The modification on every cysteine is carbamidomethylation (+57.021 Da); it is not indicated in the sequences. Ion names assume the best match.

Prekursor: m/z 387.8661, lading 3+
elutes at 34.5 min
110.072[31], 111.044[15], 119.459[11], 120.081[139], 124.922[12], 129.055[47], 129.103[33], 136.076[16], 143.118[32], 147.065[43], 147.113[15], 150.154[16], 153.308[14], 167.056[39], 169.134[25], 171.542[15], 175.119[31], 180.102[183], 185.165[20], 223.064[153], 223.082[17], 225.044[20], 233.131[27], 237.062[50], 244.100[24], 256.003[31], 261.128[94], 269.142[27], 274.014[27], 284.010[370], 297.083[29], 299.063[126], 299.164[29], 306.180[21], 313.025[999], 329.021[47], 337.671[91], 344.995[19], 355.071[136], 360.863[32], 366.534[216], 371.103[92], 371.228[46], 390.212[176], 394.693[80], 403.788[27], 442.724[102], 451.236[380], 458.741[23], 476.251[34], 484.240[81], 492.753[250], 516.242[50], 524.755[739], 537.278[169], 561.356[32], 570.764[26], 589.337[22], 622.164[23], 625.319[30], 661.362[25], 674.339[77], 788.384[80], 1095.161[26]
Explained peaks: {"y1": 175.119, "y3": 390.212, "y4": 537.278, "y4++": 269.142, "y5": 674.339, "y5++": 337.671, "y6": 788.384, "y6++": 394.693, "y7++": 451.236, "y8++": 524.755, "b2": 261.128, "b5": 625.319, "y7-NH3++": 442.724, "y8-CH4SO++": 492.753, "y8-NH3++": 516.242, "a2": 233.131, "precursor-CH4SO+++": 366.534, "immonium H": 110.072, "immonium F": 120.081}
First choice: IM[+15.9949]LNHFSQR [99%]
Mods: oxidation on M2
Formula: C50H80N16O14S
Calculated monoisotopic mass: 1160.5761 Da
Precursor error: +0.4 ppm
Source protein: Zinc phosphodiesterase ELAC protein 2 (ELAC2, Q9BQ52)
Residues: 720-728
Species: Homo sapiens
Order taken from the database: S7-Q8

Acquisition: Source species: Homo sapiens. MS2 fragmentation method: HCD.